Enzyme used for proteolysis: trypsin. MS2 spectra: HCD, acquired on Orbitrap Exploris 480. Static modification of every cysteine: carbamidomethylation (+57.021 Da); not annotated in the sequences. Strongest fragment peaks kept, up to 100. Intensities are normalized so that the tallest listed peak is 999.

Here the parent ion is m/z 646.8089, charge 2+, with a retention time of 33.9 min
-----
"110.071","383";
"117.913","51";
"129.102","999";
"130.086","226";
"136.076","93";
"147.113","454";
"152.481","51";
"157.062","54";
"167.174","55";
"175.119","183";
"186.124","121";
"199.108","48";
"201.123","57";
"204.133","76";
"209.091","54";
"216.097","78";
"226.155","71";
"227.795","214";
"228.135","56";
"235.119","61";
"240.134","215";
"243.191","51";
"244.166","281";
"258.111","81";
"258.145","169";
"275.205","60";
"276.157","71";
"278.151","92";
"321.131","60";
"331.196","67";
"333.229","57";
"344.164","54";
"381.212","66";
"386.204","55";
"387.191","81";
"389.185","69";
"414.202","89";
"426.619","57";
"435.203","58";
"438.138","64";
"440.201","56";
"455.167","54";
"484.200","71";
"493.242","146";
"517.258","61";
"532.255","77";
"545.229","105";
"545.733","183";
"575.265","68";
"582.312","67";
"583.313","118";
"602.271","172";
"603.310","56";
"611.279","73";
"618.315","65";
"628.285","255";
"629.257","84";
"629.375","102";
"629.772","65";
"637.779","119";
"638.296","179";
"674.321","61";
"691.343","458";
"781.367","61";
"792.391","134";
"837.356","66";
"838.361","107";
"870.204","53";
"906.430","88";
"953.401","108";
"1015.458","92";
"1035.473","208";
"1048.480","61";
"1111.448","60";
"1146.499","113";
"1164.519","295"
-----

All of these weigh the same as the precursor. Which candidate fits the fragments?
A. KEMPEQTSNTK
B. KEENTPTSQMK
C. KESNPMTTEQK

The answer is B, KEENTPTSQMK.

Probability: 99%
Annotated peaks: y1-H2O (129.102) | y6 (691.343) | y1 (147.113) | y10 (1164.519) | y1-NH3 (130.086) | b2-H2O (240.134) | y9 (1035.473) | parent-NH3++ (638.296) | b5 (602.271) | b2 (258.145) | y4 (493.242) | y7 (792.391) | b10 (1146.499) | b9 (1015.458) | y2 (278.151) | y8 (906.430) | b3 (387.191) | b4-NH3 (484.200) | y3-NH3 (389.185) | y6-NH3 (674.321) | b8-H2O++ (435.203)